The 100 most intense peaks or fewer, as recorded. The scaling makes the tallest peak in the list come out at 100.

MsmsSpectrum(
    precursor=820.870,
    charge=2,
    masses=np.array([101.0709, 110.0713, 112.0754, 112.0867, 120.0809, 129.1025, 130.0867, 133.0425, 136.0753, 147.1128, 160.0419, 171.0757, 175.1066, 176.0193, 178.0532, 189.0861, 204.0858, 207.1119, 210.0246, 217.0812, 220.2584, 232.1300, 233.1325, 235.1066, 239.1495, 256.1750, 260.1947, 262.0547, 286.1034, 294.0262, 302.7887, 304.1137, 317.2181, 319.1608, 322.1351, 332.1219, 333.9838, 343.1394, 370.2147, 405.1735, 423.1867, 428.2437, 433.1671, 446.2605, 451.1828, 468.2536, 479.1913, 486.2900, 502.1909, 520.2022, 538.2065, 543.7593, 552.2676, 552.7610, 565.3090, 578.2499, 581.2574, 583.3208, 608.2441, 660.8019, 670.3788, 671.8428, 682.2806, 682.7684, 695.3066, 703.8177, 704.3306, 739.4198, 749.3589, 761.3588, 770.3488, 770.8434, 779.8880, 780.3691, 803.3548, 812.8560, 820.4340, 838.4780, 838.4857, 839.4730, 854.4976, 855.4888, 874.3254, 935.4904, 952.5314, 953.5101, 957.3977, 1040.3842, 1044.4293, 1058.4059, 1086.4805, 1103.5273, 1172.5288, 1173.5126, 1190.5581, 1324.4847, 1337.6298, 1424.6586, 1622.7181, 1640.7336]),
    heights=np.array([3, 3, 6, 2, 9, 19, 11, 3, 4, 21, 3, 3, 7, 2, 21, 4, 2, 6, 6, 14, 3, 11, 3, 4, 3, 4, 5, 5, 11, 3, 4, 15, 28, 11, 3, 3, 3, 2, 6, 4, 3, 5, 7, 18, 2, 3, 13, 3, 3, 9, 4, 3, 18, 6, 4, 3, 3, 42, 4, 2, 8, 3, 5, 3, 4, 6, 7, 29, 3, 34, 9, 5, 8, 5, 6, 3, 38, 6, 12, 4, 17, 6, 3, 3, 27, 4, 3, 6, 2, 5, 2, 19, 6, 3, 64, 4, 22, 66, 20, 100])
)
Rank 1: TDSFSC(+47.98)NVRHEGLK
Confidence: high, 90%
Mods: trioxidation on C6
Theoretical neutral mass: 1639.7260 Da
Matched intensity: 61%
Observed mass: 1639.725 Da
Order not fixed by the main ion series: none
Interpreted peaks: Imm-H at 110.07 | Imm-R-NH3 at 112.09 | Imm-F at 120.08 | y1-H2O at 129.10 | y1-NH3 at 130.09 | y1 at 147.11 | a2 at 189.09 | internal SF-CO at 207.11 | b2 at 217.08 | internal SF at 235.11 | internal VR at 256.18 | y2 at 260.19 | b3-H2O at 286.10 | b3 at 304.11 | y3 at 317.22 | a4 at 423.19 | b4-H2O at 433.17 | y4 at 446.26 | b4 at 451.18 | y8-NH3²⁺ at 468.25 | b5-H2O at 520.20 | y9-NH3²⁺ at 543.76 | y9²⁺ at 552.27 | y5-H2O at 565.31 | y5 at 583.32 | y11-NH3²⁺ at 660.80 | b12-NH3²⁺ at 682.77 | y6 at 739.42 | y13²⁺ at 770.35 | y13²⁺ M+1 at 770.84 | y7 at 838.49 | y8 at 952.53 | y9 at 1103.53 | y10 at 1190.56 | y11 at 1337.63 | y12 at 1424.66 | p at 1640.73

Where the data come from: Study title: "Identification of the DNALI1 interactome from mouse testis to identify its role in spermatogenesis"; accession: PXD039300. Sample source (organism): Mus musculus. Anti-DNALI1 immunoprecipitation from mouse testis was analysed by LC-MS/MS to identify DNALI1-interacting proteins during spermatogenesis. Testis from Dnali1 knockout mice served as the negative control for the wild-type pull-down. The sample: material: testis; genotype: wild type; treatment: anti-DNALI1 immunoprecipitation; extract: anti-DNALI1 immunoprecipitate; method: Orbitrap Fusion HCD DDA. Proteolytic enzyme: trypsin. The peak lists were processed by MaxQuant, which moves fragments of known charge to their 1+ m/z.